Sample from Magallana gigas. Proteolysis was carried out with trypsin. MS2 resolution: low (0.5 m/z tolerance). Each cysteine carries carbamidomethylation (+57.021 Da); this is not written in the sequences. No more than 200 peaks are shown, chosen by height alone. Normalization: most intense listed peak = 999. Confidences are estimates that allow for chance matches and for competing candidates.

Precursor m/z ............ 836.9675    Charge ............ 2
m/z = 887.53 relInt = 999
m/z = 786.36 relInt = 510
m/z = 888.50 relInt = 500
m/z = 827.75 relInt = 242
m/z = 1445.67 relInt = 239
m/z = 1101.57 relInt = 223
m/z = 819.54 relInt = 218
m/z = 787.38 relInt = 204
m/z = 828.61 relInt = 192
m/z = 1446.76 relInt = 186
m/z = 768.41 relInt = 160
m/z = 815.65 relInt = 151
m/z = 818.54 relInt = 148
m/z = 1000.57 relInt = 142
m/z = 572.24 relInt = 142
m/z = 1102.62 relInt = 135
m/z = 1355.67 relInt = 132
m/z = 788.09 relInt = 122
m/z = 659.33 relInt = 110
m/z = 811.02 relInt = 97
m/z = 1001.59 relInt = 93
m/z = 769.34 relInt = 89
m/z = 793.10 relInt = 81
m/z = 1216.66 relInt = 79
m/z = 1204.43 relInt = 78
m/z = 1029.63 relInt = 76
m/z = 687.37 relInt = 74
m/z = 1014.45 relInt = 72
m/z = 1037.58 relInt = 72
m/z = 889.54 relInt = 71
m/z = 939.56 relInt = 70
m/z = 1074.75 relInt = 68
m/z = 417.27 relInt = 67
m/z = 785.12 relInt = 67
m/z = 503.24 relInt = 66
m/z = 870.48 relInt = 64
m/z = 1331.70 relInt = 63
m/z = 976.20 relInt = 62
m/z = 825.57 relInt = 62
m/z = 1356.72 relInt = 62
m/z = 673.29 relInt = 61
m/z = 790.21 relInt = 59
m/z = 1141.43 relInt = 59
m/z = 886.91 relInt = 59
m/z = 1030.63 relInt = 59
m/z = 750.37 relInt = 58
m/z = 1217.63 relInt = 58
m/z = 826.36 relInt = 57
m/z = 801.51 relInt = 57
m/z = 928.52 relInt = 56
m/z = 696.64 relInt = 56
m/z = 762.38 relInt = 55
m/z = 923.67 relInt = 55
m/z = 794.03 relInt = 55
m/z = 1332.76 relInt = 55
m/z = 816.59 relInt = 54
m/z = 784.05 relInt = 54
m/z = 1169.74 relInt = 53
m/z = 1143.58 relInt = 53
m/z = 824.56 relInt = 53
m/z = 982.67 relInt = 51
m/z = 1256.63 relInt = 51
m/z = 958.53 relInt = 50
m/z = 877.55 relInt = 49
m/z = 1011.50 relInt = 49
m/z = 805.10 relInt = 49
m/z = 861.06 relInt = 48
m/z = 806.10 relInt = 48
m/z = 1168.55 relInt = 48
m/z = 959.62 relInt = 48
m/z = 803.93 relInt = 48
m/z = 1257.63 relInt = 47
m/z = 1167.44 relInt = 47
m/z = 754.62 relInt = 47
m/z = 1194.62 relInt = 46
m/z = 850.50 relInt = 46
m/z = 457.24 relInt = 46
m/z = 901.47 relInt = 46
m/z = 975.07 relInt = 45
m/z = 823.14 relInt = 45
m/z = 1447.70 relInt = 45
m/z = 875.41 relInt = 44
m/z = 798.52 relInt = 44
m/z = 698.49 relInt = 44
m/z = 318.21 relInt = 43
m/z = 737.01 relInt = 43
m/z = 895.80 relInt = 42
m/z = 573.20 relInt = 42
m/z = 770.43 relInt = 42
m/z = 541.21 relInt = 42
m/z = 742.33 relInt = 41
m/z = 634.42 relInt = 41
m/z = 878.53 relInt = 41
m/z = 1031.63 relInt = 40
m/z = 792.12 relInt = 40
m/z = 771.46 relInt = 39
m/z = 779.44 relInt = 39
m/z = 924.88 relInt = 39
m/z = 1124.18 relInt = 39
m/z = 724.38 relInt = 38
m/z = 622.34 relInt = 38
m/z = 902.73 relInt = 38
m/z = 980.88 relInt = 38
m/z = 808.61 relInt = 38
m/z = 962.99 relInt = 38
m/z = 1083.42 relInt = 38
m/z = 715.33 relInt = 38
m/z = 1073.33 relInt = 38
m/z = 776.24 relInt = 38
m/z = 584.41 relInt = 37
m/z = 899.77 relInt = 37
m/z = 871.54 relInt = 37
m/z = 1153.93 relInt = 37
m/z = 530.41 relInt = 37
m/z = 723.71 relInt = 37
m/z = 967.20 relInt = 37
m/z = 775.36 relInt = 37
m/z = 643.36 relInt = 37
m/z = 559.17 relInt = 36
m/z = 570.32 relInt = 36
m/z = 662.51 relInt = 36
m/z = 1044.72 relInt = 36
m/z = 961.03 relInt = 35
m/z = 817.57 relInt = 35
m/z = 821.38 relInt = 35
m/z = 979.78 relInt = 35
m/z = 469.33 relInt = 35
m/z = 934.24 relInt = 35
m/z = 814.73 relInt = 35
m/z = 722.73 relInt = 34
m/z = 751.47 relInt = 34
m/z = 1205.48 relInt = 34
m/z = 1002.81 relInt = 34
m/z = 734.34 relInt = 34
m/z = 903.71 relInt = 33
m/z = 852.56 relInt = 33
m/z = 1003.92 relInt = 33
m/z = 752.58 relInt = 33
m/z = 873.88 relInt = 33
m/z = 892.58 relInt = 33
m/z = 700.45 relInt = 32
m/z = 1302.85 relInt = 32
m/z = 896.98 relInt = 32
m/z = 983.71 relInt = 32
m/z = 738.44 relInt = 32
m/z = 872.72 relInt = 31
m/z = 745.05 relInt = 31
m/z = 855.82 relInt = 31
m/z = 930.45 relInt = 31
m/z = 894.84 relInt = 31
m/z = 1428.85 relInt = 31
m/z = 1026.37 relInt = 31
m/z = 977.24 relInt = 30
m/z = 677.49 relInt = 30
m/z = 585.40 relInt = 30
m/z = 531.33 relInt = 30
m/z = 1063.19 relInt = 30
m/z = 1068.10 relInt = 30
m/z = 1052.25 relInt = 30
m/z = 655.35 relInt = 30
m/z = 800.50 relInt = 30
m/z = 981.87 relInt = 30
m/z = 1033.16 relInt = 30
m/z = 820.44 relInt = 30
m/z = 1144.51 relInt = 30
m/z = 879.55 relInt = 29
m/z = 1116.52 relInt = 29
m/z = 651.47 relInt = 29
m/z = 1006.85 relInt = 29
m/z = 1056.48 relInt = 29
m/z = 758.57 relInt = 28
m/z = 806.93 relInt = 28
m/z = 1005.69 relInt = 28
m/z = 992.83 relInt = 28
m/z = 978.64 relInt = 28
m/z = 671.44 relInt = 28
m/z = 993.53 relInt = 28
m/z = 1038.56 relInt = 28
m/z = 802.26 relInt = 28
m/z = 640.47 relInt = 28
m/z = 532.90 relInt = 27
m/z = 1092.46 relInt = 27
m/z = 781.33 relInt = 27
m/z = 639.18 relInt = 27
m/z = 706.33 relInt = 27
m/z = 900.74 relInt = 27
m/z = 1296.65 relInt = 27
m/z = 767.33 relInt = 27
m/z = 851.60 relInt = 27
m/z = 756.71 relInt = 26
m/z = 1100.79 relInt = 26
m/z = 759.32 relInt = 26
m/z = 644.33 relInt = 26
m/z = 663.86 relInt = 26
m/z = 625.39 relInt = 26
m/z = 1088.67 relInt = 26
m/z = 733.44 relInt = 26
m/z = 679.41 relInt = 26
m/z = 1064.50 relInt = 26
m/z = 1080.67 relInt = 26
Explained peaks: 318.21: y3 +GNK, 417.27: y4 +V, 643.36: y6 +LL, 887.53: y8 +PF, 1000.57: y9 +I, 1101.57: y10 +T, 1216.66: y11 +D, 1331.70: y12 +D, 1445.67: y13 +N, 457.24: b4, 572.24: b5 +D, 673.29: b6 +T, 786.36: b7 +I, 1143.58: b10 +PFL, 1256.63: b11 +L, 1355.67: b12 +V, 768.41: b7-18, 827.75: precursor-18(2+), 573.20: b5 M+1, 787.38: b7 M+1, 888.50: y8 M+1, 1001.59: y9 M+1, 1102.62: y10 M+1, 1144.51: b10 M+1, 1217.63: y11 M+1, 1257.63: b11 M+1, 1332.76: y12 M+1, 1356.72: b12 M+1, 1446.76: y13 M+1
Match: VKNDDTIPFLLVGNK
How sure: secure
Calculated mass: 1671.9196 Da; Matched intensity: 38%; Cleavages seen: 10 of 14; Residues the ladder does not order: V1-K2, P8-F9, G13-K15